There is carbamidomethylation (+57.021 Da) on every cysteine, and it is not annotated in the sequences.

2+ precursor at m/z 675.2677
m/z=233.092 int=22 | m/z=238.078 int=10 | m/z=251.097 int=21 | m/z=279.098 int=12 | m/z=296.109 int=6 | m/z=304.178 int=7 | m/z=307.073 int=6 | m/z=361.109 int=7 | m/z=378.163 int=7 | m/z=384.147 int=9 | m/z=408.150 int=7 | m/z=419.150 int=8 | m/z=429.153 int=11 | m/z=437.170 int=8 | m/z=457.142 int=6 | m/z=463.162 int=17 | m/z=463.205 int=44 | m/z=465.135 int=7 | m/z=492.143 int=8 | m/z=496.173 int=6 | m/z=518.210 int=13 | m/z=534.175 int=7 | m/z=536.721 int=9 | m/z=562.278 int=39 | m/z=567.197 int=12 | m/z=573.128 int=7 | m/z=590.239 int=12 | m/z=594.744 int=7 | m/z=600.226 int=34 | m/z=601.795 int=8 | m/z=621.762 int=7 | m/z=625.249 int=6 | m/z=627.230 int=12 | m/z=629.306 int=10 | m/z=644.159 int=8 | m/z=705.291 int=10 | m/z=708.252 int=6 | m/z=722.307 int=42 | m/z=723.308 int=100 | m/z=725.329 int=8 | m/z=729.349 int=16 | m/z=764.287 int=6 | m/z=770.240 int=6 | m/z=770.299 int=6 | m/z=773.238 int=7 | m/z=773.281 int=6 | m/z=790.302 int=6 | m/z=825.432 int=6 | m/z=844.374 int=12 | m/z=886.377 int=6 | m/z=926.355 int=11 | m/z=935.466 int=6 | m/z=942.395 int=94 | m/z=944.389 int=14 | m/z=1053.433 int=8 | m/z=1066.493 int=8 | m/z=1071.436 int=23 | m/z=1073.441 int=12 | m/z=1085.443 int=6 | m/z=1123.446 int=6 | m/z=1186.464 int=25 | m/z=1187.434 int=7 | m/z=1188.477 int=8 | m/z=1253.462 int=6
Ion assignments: 279.098 b2; 463.205 y3; 562.278 y4; 722.307 y5; 770.240 b6-H2O; 942.395 y7; 1053.433 y8-H2O; 1071.436 y8; 1186.464 y9
Hits:
1. YDEGYCVCQR - 99%
Modified residues: only the fixed ones
Matched intensity: 33%
Bonds covered: 6 of 9
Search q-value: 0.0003
Protein match: A disintegrin and metallopeptidase domain 6B (Adam6b, Q6IMH7)
Residues: 358-367
Precursor neutral mass: 1348.521 Da
Order taken from the database: G4-Y5, C8-R10

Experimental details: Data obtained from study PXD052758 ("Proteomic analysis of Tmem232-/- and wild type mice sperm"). Source organism: Mus musculus. Recorded for this sample: material: sperm from caudal epididymis; time: 8 weeks old; multiplexed genotypes: Tmem232 knockout and wild type. Enzyme used for proteolysis: trypsin. Spectrometer: timsTOF Pro. The peak lists were processed by MaxQuant, which moves fragments of known charge to their 1+ m/z.